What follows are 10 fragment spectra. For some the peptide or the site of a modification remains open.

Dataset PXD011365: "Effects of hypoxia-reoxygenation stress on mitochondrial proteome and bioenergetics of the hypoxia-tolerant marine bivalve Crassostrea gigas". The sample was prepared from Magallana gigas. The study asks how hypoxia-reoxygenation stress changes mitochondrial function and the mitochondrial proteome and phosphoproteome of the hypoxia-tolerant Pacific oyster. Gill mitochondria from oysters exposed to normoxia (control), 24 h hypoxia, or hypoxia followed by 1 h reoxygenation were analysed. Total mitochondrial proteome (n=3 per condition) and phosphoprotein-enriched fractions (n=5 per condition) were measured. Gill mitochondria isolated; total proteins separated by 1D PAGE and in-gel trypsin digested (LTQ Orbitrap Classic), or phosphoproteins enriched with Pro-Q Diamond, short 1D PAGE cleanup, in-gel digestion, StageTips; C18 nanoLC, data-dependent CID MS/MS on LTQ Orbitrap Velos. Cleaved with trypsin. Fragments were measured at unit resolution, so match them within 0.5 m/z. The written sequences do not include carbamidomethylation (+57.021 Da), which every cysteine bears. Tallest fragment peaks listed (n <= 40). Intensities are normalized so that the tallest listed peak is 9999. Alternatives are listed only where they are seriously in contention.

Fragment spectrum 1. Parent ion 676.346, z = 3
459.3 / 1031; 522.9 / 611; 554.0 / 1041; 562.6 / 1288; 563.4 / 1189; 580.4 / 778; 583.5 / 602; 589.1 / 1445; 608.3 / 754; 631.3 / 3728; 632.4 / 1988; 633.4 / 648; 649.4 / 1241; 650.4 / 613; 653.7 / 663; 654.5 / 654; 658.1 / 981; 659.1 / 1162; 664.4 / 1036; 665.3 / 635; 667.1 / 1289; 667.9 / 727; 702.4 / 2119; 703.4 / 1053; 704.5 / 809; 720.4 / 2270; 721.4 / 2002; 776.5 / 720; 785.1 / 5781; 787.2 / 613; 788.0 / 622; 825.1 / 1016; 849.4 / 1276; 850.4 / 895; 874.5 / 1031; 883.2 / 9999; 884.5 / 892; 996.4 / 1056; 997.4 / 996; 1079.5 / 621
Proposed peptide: YVPVPLSMQQYLEFGQK (fairly confident, 90%)
Formula: C95H143N21O26S
Matched intensity: 32%
Source protein: Protein-serine/threonine kinase (A0A8W8MYL9)
Annotation: 608.3 = y5, 884.5 = y7, 785.1 = y13²⁺, 883.2 = y15²⁺, 459.3 = b4

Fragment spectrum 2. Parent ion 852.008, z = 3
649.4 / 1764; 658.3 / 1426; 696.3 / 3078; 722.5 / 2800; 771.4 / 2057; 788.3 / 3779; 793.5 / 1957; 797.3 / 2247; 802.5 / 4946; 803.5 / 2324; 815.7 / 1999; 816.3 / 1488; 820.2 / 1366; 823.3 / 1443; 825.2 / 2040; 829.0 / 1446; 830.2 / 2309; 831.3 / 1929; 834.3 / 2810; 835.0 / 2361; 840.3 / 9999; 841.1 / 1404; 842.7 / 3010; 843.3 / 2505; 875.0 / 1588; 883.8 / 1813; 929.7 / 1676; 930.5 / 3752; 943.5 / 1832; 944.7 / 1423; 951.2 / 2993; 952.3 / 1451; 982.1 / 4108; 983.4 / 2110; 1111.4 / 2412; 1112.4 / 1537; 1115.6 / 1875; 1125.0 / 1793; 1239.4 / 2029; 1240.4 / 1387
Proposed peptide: QEECQLYCGAGFEGQTGCTACK (fairly confident, 90%)
Formula: C102H156N30O39S4
Matched intensity: 35%
Source protein: EGF-like domain-containing protein (A0A8W8JQE5)
Annotation: 696.3 = y6, 797.3 = y7, 658.3 = y12²⁺, 802.5 = y15²⁺, 883.8 = y16²⁺, 788.3 = b6, 951.2 = b7, 1239.4 = b10, 929.7 = b16²⁺, 1115.6 = b20-H2O²⁺, 722.5 = y14²⁺ or b12²⁺, 1111.4 = y10 or b8, 952.3 = b7 M+1, 1240.4 = b10 M+1

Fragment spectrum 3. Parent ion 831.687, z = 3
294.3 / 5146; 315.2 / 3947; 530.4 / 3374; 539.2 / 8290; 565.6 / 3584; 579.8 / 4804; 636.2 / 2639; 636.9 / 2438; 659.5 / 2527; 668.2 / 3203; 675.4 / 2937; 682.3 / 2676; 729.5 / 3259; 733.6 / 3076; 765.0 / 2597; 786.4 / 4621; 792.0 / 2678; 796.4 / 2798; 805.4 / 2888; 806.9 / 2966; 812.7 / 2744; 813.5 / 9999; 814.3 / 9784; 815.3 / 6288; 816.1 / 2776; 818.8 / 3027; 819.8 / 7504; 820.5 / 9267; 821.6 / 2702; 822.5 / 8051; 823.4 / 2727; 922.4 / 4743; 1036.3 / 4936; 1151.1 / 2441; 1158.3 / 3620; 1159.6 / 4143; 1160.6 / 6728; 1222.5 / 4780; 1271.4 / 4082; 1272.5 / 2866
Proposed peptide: TCACSHINDVIGENSCNTDGLR (fairly confident, 90%)
Formula: C96H157N33O39S3
Matched intensity: 34%
Annotation: 675.4 = y6, 922.4 = y8, 1036.3 = y9, 1222.5 = y11, 668.2 = y12²⁺, 530.4 = b9²⁺, 1158.3 = b10, 579.8 = b10²⁺, 1271.4 = b11, 636.2 = b11²⁺, 729.5 = b13²⁺, 786.4 = b14²⁺, 1159.6 = b21²⁺, 659.5 = y12-H2O²⁺, 1151.1 = b21-H2O²⁺, 1272.5 = b11 M+1

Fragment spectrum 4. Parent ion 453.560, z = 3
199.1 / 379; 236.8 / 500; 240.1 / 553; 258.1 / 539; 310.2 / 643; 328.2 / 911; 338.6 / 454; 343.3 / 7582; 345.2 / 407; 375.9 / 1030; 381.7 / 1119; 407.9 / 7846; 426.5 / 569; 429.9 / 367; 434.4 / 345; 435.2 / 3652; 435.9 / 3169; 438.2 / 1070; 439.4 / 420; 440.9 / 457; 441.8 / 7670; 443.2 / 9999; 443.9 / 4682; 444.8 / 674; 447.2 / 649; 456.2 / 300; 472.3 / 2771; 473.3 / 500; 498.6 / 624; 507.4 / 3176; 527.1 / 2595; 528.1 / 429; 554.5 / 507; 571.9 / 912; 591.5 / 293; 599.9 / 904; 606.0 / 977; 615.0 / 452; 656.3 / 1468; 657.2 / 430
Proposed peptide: ESEQAEGRPTVR (confident, 99%)
Formula: C54H91N19O22
Matched intensity: 56%
Annotation: 472.3 = y4, 343.3 = y6²⁺, 407.9 = y7²⁺, 443.2 = y8²⁺, 507.4 = y9²⁺, 571.9 = y10²⁺, 381.7 = y10³⁺, 199.1 = b2-H2O, 328.2 = b3-H2O, 456.2 = b4-H2O, 527.1 = b5-H2O, 656.3 = b6-H2O, 473.3 = y4 M+1, 657.2 = b6-H2O M+1

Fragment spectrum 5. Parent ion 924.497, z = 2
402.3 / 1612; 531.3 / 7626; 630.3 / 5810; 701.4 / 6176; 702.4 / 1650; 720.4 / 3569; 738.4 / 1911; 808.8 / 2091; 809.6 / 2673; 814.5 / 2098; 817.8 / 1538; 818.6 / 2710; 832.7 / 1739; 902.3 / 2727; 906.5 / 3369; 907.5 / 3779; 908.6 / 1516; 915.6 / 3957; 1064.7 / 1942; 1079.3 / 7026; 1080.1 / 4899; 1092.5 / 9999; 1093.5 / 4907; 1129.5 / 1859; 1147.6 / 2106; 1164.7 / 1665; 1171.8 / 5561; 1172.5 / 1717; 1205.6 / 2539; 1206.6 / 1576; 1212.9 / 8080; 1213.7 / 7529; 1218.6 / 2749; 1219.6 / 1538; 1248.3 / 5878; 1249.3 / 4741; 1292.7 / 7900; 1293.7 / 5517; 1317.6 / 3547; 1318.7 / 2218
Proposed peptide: NVQTLSIYDIAVELNR (confident, 99%)
Formula: C81H134N22O27
Matched intensity: 52%
Annotation: 402.3 = y3, 531.3 = y4, 630.3 = y5, 701.4 = y6, 814.5 = y7, 1092.5 = y9, 1205.6 = y10, 1292.7 = y11, 817.8 = y14²⁺, 1147.6 = b10, 1218.6 = b11, 1317.6 = b12, 738.4 = b7-H2O, 1129.5 = b10-H2O, 915.6 = p-H2O²⁺, 702.4 = y6 M+1, 1093.5 = y9 M+1, 1206.6 = y10 M+1, 1219.6 = b11 M+1, 1293.7 = y11 M+1, 1318.7 = b12 M+1

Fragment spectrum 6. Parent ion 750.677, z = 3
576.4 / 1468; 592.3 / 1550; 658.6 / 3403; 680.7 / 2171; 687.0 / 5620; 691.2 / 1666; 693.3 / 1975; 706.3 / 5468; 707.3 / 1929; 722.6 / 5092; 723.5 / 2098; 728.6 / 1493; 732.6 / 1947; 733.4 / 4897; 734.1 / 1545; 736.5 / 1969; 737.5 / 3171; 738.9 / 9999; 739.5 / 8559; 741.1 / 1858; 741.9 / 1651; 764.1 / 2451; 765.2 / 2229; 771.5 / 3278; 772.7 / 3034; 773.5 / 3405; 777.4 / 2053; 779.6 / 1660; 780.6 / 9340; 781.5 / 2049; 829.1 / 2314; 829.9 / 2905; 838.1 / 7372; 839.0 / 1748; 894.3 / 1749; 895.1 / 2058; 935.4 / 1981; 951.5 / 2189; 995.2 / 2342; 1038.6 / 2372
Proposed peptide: SSSSNLDPIREEGTANSDQSR (confident, 99%)
Formula: C87H144N30O40
Matched intensity: 43%
Source protein: Uncharacterized protein (A0A8W8J577)
Annotation: 592.3 = y5, 706.3 = y6, 777.4 = y7, 935.4 = y9, 780.6 = y14²⁺, 838.1 = y15²⁺, 951.5 = y17²⁺, 576.4 = b6, 691.2 = b7, 658.6 = b12²⁺, 687.0 = b13²⁺, 737.5 = b14²⁺, 829.9 = b16²⁺, 995.2 = y18²⁺ or b19²⁺, 1038.6 = b20²⁺ or y19²⁺, 707.3 = y6 M+1

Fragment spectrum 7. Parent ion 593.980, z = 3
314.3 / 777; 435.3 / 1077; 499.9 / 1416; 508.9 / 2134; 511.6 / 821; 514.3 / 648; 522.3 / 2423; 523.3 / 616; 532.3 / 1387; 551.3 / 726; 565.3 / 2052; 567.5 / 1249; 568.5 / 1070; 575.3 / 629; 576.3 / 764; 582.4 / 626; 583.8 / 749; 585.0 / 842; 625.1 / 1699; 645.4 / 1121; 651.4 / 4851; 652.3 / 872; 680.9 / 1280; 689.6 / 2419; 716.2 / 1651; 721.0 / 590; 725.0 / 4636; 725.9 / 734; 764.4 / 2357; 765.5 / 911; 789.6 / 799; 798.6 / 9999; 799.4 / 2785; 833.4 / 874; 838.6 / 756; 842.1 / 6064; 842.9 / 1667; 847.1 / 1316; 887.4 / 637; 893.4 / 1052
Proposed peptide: WESFTIWNAGKQGKK (tentative, 55%)
Annotation: 645.4 = y6, 508.9 = y9²⁺, 565.3 = y10²⁺, 689.6 = y12²⁺, 651.4 = b5, 764.4 = b6, 725.0 = b12²⁺, 314.3 = y3-H2O, 522.3 = a4, 532.3 = b4-H2O or y14³⁺, 652.3 = b5 M+1, 765.5 = b6 M+1

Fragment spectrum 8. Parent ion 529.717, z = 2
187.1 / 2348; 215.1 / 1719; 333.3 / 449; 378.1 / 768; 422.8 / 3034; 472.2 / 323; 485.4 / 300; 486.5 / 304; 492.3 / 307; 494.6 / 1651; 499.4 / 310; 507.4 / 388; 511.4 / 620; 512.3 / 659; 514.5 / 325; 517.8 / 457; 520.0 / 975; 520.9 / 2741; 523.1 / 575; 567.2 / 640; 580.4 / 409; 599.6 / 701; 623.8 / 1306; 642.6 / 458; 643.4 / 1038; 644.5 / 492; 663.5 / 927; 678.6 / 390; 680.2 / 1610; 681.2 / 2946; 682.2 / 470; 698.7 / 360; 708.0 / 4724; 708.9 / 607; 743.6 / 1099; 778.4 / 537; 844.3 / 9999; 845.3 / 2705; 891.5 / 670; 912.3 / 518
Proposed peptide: DVYNCMEK (confident, 99%)
Formula: C43H67N11O16S2
Matched intensity: 56%
Annotation: 567.2 = y4, 681.2 = y5, 844.3 = y6, 422.8 = y6²⁺, 472.2 = y7²⁺, 215.1 = b2, 378.1 = b3, 492.3 = b4, 912.3 = b7, 187.1 = a2, 520.9 = p-H2O²⁺, 682.2 = y5 M+1, 845.3 = y6 M+1

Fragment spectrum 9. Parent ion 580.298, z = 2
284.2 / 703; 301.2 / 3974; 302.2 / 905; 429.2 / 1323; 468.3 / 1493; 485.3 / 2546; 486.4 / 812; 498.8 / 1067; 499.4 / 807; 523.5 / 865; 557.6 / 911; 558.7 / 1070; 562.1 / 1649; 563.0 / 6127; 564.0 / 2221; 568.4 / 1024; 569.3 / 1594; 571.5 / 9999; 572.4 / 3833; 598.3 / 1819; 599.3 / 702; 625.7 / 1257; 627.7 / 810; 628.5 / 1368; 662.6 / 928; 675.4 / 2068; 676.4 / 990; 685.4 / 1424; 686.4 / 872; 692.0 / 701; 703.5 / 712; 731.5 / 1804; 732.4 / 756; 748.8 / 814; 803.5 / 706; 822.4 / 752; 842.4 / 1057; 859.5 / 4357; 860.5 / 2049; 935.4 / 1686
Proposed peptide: YHQFVPGSPK (fairly confident, 90%)
Formula: C55H78N14O14
Matched intensity: 46%
Annotation: 485.3 = y5, 731.5 = y7, 859.5 = y8, 301.2 = b2, 429.2 = b3, 675.4 = b5, 468.3 = y5-NH3, 571.5 = p-H2O²⁺, 486.4 = y5 M+1, 676.4 = b5 M+1, 732.4 = y7 M+1, 860.5 = y8 M+1

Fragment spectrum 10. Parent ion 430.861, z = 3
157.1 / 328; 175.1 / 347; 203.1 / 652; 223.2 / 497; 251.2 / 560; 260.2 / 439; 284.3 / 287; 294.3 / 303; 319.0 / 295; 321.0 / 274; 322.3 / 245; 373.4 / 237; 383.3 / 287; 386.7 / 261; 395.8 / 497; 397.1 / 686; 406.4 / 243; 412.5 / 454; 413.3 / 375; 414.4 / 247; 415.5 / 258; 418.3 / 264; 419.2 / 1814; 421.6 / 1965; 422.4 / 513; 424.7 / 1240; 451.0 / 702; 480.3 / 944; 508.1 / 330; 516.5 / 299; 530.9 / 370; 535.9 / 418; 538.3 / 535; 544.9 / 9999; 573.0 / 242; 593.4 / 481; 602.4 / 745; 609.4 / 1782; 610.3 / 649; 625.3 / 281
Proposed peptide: SDGMKYEGEFK (confident, 99%)
Formula: C56H83N13O20S
Matched intensity: 47%
Annotation: 294.3 = y2, 480.3 = y4, 609.4 = y5, 544.9 = y9²⁺, 203.1 = b2, 175.1 = a2, 610.3 = y5 M+1